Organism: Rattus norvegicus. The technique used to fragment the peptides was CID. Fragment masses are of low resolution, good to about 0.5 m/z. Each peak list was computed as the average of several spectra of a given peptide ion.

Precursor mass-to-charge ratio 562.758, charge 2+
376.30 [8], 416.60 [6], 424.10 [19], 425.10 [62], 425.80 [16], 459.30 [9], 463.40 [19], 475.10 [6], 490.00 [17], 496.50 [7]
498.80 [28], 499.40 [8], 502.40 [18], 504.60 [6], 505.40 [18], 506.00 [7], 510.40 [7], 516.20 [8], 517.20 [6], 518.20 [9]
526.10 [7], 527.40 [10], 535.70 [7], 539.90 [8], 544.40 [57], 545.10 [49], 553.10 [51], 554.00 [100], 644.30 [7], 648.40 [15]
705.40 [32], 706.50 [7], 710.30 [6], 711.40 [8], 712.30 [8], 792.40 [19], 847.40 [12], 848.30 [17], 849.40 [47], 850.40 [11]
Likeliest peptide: AGFGSGGQSSGGR 99%
Matched intensity: 50%
Cleavages seen: 8 of 12
Protein match: Keratin, type II cytoskeletal 2 epidermal (Krt2, Q6IG02)
Protein positions: 536-548
Taxon: Rattus norvegicus
Stretches of unproven order: G7-Q8, S10-R13
Interpreted peaks: 554.00 (precursor-H2O^2) | 425.10 (y10^2) | 849.40 (y10) | 705.40 (y8) | 498.80 (y11^2) | 463.40 (y5) | 792.40 (y9) | 648.40 (y7) | 850.40 (y10 13C) | 527.40 (y12^2) | 459.30 (b6-H2O) | 376.30 (y4) | 516.20 (b7-H2O) | 644.30 (b8-H2O) | 706.50 (y8 13C)